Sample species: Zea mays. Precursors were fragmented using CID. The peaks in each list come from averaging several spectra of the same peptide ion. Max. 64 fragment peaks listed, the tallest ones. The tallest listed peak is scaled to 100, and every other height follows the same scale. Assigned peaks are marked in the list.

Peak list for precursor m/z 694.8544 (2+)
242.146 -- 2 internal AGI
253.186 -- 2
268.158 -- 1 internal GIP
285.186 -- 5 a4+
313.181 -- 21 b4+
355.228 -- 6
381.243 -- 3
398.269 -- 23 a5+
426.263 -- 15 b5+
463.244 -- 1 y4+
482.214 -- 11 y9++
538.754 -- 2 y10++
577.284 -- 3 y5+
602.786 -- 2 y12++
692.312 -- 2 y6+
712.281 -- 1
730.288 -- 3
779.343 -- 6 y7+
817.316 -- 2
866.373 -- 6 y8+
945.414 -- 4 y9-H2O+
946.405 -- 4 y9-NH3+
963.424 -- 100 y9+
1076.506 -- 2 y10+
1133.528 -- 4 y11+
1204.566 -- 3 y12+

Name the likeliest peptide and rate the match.
* LAAGIPSSDNTQSK (prob. 99%)

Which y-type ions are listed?
y4, y5, y6, y7, y8, y9, y10, y11 and y12.